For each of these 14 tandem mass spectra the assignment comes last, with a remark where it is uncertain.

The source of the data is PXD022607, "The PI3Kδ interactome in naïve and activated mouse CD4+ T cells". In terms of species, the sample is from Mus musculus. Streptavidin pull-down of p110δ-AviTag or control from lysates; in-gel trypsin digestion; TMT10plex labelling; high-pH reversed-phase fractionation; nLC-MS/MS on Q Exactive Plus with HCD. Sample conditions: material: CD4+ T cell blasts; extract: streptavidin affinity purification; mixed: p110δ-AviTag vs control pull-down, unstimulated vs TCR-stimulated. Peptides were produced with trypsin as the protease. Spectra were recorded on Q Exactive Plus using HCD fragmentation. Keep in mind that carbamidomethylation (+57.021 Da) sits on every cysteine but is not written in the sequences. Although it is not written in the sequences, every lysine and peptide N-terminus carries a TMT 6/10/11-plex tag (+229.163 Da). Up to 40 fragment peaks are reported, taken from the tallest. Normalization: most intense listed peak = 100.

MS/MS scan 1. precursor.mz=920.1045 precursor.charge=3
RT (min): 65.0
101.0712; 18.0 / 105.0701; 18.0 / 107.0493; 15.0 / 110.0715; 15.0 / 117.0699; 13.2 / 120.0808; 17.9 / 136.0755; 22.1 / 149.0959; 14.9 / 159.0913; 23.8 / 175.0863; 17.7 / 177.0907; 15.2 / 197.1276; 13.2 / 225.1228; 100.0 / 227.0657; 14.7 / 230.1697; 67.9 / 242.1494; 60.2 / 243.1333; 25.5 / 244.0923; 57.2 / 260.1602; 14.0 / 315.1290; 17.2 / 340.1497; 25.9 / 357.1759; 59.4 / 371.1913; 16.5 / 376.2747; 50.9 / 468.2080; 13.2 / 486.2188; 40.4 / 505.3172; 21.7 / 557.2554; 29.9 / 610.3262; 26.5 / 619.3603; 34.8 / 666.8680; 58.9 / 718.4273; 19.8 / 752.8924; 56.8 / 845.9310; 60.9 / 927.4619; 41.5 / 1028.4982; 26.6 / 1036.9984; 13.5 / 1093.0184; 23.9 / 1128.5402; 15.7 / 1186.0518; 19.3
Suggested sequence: no peptide assigned

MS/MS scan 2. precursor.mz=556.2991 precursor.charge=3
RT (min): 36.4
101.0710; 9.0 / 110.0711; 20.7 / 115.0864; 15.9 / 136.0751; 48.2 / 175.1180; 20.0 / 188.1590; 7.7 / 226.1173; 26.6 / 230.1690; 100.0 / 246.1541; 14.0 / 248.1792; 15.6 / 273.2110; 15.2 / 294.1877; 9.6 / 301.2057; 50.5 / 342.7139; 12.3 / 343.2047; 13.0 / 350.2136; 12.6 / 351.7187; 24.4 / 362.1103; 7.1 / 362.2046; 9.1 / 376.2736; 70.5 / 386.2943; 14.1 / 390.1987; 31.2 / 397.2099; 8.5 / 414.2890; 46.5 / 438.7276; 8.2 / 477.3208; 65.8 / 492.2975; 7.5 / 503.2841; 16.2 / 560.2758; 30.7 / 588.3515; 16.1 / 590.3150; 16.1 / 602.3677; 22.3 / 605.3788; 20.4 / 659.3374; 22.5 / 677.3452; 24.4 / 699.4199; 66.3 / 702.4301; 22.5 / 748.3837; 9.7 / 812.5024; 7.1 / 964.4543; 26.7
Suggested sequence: no confident match

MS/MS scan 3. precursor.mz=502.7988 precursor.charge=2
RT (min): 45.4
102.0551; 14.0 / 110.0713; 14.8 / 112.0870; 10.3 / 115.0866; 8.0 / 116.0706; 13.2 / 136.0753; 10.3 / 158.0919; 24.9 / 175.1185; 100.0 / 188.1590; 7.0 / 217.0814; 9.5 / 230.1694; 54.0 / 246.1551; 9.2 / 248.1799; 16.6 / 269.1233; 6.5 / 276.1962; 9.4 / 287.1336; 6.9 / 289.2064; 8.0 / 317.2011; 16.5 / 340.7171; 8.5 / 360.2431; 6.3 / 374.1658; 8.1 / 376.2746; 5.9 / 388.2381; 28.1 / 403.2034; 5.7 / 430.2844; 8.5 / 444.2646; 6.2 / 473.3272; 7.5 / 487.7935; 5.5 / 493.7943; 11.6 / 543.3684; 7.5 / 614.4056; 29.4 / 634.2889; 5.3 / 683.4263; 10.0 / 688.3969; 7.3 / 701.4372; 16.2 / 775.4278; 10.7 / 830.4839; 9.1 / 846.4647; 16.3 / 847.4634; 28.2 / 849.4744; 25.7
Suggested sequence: SALLSER
Confidence in the match: 60%
Peak annotations: 175.1185: y1, 230.1694: cleaved tag, 614.4056: b4, 388.2381: b2, 158.0919: y1-NH3, 317.2011: b1, 701.4372: b5, 102.0551: imm. E, 493.7943: precursor-H2O^2, 112.0870: imm. R-NH3, 683.4263: b5-H2O, 217.0814: internal SE, 830.4839: b6, 374.1658: y3-NH3, 289.2064: a1, 473.3272: a3, 688.3969: y6, 287.1336: y2-NH3, 360.2431: a2

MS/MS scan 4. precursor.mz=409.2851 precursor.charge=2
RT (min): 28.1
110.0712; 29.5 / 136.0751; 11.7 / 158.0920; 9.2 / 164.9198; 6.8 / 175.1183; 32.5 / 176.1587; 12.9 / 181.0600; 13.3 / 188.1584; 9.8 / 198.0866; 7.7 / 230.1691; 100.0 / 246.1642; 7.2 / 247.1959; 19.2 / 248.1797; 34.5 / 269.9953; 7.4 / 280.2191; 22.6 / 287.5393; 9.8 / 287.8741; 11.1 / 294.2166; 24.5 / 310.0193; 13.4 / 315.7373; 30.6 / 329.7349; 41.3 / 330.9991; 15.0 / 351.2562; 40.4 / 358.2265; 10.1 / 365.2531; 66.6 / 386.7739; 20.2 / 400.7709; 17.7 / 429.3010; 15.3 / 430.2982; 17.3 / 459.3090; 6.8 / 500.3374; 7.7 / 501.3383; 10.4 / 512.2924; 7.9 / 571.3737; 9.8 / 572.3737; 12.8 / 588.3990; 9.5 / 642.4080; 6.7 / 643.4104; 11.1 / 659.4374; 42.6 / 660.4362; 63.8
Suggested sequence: unassigned

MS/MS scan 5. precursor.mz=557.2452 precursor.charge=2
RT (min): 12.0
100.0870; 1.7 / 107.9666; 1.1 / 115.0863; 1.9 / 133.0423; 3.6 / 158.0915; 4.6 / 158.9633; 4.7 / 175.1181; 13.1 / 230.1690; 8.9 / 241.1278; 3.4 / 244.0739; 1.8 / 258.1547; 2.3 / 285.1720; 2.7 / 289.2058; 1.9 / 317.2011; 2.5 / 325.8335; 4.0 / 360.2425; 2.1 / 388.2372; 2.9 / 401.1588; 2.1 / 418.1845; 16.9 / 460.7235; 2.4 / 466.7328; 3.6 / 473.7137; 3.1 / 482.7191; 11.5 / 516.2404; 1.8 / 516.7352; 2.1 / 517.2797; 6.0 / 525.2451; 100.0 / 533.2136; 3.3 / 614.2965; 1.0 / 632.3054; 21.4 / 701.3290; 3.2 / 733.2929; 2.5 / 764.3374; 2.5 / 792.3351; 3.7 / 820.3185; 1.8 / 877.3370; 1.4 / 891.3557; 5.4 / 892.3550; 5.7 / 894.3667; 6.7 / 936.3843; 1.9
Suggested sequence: unassigned

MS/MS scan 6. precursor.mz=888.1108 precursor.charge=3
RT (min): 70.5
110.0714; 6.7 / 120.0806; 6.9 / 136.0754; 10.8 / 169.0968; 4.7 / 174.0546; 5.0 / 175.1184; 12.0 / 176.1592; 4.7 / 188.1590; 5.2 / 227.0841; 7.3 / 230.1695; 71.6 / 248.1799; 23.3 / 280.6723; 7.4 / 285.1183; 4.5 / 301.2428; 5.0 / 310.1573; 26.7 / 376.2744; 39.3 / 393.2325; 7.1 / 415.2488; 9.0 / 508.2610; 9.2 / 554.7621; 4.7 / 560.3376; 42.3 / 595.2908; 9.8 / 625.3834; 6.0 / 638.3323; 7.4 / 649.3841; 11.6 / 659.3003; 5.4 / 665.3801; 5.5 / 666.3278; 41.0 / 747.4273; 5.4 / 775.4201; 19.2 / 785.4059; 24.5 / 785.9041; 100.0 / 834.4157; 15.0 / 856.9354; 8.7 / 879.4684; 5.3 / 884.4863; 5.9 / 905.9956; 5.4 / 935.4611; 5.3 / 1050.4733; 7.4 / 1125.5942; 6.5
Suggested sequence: none found

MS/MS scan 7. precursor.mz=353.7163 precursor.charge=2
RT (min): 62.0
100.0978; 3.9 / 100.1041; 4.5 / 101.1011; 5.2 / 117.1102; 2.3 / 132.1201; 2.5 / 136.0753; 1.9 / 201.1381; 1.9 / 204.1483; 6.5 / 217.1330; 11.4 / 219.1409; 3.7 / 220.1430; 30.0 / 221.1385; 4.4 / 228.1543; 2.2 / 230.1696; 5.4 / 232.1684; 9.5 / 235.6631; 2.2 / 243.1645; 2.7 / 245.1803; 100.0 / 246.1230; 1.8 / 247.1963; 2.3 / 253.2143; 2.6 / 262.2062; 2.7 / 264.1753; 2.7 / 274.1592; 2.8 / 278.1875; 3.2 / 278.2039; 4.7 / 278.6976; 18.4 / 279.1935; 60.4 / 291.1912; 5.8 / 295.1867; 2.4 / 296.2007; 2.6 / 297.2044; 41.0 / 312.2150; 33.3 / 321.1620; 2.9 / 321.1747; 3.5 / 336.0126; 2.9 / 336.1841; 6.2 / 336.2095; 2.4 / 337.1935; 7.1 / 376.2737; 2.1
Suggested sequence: unassigned

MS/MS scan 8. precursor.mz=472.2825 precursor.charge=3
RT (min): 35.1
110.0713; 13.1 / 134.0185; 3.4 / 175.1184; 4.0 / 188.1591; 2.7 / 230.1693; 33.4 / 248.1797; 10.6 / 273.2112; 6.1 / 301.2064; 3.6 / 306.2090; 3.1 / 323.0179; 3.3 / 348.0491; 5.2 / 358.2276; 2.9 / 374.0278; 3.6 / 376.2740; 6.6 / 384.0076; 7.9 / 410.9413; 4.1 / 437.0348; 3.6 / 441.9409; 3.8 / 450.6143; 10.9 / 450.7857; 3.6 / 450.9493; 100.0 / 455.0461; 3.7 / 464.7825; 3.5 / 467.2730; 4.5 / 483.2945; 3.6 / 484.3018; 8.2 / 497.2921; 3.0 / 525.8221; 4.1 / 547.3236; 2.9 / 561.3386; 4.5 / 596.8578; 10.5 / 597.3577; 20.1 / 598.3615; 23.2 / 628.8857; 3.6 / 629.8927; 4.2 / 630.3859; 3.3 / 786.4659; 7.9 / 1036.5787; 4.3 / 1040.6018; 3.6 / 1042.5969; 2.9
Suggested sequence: unassigned

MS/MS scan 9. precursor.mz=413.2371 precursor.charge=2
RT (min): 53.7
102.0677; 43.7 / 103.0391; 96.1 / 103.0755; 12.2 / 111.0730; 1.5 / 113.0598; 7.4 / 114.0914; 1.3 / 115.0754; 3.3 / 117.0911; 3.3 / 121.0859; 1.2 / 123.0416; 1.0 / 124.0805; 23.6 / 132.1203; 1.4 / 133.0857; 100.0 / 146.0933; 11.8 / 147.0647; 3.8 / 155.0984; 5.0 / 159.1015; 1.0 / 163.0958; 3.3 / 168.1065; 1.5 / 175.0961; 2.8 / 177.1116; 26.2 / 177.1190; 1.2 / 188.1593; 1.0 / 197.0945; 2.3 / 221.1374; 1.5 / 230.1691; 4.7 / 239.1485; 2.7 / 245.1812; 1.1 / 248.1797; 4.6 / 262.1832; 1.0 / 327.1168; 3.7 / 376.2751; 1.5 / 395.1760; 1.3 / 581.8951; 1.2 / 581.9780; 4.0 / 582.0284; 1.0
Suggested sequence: none found

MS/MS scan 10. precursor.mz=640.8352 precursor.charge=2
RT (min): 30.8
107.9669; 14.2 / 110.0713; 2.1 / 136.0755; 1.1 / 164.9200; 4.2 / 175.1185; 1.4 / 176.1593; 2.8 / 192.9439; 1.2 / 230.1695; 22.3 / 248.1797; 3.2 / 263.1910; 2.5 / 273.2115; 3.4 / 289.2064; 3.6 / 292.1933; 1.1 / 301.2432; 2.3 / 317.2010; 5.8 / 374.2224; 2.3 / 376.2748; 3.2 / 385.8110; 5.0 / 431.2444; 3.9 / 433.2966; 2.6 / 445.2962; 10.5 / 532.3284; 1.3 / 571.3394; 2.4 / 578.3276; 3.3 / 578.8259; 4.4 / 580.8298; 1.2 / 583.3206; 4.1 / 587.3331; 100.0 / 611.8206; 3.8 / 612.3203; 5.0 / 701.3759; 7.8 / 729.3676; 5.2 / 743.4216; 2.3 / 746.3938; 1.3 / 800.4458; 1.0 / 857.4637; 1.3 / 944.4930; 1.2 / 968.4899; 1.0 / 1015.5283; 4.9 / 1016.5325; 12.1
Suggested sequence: not identified

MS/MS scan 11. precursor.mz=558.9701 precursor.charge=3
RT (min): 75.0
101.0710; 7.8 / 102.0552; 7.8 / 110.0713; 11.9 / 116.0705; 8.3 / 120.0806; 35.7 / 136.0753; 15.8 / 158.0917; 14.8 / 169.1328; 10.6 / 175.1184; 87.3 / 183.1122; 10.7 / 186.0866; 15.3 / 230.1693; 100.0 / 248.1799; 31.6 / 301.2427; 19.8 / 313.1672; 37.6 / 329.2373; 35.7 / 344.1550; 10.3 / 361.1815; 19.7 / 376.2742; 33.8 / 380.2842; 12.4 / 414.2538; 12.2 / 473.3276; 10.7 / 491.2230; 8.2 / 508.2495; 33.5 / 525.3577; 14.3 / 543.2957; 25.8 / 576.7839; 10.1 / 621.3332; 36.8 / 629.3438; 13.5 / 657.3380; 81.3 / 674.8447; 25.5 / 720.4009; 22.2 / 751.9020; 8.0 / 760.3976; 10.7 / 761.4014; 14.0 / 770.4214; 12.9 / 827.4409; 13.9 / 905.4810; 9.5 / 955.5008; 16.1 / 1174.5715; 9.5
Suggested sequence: unassigned

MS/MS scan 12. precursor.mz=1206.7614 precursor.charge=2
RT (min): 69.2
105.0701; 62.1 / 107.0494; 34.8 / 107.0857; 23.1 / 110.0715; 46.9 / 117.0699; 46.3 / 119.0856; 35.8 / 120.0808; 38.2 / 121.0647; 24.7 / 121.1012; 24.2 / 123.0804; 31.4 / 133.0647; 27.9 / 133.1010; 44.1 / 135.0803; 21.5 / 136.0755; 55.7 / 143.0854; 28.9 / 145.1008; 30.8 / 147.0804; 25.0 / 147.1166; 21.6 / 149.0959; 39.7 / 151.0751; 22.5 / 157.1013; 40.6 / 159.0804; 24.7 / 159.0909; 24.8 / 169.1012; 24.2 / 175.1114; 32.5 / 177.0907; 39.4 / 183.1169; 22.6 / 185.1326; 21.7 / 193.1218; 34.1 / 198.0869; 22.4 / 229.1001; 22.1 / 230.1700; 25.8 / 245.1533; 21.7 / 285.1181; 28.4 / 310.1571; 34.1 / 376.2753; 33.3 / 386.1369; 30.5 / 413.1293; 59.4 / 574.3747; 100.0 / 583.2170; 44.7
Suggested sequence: unknown

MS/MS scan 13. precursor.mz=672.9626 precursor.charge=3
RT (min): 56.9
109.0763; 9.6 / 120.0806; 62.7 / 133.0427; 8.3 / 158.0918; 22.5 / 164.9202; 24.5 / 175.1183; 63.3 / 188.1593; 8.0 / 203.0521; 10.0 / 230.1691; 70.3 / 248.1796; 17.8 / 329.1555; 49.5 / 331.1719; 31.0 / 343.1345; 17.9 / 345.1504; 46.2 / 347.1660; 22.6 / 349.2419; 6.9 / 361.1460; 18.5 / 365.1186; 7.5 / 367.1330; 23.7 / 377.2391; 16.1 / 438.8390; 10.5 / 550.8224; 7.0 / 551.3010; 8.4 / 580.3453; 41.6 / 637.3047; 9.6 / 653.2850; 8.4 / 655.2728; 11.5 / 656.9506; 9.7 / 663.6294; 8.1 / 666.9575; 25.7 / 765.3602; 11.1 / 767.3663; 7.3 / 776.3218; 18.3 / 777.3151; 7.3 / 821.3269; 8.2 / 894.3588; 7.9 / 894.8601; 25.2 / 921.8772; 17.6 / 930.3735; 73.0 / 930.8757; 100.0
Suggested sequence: no confident match

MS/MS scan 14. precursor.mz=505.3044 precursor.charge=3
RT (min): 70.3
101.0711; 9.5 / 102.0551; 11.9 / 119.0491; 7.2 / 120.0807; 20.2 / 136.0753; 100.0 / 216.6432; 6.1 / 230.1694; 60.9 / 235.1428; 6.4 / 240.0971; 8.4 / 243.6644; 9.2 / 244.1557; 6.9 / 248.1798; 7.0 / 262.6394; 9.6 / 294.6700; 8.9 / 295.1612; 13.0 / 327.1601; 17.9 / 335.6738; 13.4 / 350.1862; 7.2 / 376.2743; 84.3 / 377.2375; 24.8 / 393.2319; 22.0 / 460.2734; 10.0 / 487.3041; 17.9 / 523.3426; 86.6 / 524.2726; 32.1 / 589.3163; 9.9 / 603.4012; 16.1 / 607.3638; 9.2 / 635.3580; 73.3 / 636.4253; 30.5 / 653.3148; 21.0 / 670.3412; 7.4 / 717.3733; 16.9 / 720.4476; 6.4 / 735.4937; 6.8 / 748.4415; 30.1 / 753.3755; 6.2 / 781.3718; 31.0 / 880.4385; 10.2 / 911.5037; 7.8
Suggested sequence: YIEIYVQK
Confidence in the match: 75%
Peak annotations: 136.0753: imm. Y, 376.2743: y1, 635.3580: b3, 230.1694: cleaved tag, 748.4415: b4, 393.2319: b1, 487.3041: y2-NH3, 603.4012: y3, 102.0551: imm. E, 101.0711: imm. Q, 607.3638: a3, 911.5037: b5, 244.1557: y2-NH3^2, 720.4476: a4